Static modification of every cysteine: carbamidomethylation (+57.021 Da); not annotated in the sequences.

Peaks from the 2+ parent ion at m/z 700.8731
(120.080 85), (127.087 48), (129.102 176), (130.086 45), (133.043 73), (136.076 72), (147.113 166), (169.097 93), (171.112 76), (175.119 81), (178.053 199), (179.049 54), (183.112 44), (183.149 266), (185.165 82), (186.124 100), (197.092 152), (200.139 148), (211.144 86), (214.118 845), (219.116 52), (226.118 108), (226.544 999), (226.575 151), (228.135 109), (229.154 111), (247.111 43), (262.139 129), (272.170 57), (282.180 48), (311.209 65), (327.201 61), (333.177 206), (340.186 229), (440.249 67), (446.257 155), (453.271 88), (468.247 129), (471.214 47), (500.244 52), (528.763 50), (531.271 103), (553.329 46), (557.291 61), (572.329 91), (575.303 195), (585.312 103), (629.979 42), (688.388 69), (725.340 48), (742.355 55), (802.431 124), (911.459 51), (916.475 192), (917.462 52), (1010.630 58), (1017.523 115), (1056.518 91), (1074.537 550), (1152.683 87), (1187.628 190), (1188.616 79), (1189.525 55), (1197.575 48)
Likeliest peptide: VNLGTNNIEIADK [99%]
Calculated monoisotopic mass: 1399.7307 Da
Mass error: +0.7 ppm
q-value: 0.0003
Protein match: glutamate formimidoyltransferase (ftcD, A0ABX5QQN5)
Position in protein: 186-198
Protein's organism: Fervidobacterium changbaicum
Observed mass: 1399.732 Da
Specificity: one end was not made by the enzyme
Order not shown by the fragments: V1-N2
Interpreted peaks:
- 129.10: y1-18
- 130.09: y1-17
- 147.11: y1
- 171.11: LG internal
- 186.12: a2
- 197.09: b2-17
- 200.14: NL-28 internal
- 214.12: b2
- 228.14: NL internal
- 262.14: y2
- 327.20: b3
- 333.18: y3
- 446.26: y4
- 468.25: b5-17
- 528.76: y10-18^2+
- 557.29: y5-18
- 575.30: y5
- 585.31: y11-18^2+
- 688.39: y6
- 802.43: y7
- 916.48: y8
- 1017.52: y9
- 1074.54: y10
- 1187.63: y11

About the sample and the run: Sample origin: Fervidobacterium changbaicum. Enzyme used for proteolysis: trypsin. The measurements were made on Orbitrap Exploris 480.